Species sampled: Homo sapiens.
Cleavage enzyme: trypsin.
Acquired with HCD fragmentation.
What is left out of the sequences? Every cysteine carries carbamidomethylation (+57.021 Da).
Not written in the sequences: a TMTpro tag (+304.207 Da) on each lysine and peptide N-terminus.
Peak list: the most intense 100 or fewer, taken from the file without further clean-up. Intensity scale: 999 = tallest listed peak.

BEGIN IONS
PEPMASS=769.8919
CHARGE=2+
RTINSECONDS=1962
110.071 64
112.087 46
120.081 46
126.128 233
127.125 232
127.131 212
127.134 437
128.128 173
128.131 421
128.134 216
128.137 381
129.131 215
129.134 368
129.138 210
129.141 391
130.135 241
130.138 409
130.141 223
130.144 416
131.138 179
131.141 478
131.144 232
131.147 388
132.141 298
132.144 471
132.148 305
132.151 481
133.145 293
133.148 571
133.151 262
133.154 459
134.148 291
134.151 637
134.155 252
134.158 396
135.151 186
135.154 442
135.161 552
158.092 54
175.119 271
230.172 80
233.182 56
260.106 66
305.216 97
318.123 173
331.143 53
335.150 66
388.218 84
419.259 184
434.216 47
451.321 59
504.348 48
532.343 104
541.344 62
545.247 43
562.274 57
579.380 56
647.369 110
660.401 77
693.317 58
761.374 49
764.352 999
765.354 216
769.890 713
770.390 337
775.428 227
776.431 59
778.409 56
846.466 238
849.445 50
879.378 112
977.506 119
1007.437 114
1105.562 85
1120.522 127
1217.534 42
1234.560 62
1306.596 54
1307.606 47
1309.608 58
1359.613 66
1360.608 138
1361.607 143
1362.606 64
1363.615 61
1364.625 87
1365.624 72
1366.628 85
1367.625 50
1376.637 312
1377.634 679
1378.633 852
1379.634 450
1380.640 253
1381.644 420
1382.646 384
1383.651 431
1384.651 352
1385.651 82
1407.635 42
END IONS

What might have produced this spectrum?
NLQDAMQVCR [0.99]

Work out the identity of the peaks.
y6	764.352
prec++	769.890
reporter	134.151
reporter	133.148
reporter	135.161
reporter	132.151
reporter	131.141
reporter	132.144
reporter	133.154
reporter	135.154
reporter	127.134
reporter	128.131
reporter	130.144
reporter	130.138
reporter	134.158
reporter	129.141
reporter	131.147
reporter	128.137
reporter	129.134
prec++ isotope	770.390
reporter	132.148
reporter	132.141
reporter	133.145
reporter	134.148
y1	175.119
reporter	133.151
reporter	134.155
reporter	130.135
b5	846.466
reporter	126.128
reporter	127.125
reporter	131.144
b4	775.428
reporter	130.141
reporter	128.134
y6 isotope	765.354
reporter	129.131
reporter	127.131
reporter	129.138
reporter	135.151
b1	419.259
reporter	131.138
reporter	128.128
y2-NH3	318.123
y9	1120.522
b6	977.506
y8	1007.437
y7	879.378
b2	532.343
cleaved tag	305.216
b7	1105.562
b3	660.401
y2	335.150
b4 isotope	776.431
y5	693.317
y4	562.274
y1-NH3	158.092
internal AMQ	331.143
prec-NH3++	761.374
a2	504.348
y3	434.216
immonium R-NH3	112.087
y4-NH3	545.247